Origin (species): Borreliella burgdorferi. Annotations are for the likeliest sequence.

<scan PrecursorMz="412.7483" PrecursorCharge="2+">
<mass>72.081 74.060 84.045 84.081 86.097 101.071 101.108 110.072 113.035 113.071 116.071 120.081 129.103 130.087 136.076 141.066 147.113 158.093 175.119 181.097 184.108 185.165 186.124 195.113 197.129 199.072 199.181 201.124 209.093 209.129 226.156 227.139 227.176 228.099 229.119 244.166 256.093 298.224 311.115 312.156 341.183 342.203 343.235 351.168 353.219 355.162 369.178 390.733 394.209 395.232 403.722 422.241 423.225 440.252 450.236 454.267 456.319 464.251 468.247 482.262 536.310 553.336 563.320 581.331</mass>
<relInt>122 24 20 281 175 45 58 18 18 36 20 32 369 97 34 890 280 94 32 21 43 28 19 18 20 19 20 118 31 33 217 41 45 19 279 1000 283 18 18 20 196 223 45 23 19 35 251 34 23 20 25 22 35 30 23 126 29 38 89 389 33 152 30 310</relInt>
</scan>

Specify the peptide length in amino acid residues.
Its length is 7 residues.

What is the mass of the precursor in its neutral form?
M = (m/z − 1.00728) × 2 = 823.482 Da.

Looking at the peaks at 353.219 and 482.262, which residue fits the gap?
It works out to 129.043, which fits glutamate (E) (residue mass 129.043).

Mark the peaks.
147.113 y1 +K, 244.166 y2 +P, 343.235 y3 +V, 353.219 b3 +[Glu->pyro-Glu]-EKL, 482.262 b4 +E, 581.331 b5 +V, 129.103 y1-H2O, 130.087 y1-NH3, 226.156 y2-H2O, 227.139 y2-NH3, 454.267 y4-H2O, 464.251 b4-H2O, 563.320 b5-H2O, 84.045 a1, 553.336 a5, 342.203 int(LEV), 72.081 imm(V), 84.081 imm(K-NH3), 86.097 imm(L/I), 101.108 imm(K)

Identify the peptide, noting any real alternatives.
[Glu->pyro-Glu]-EKLEVPK [99%]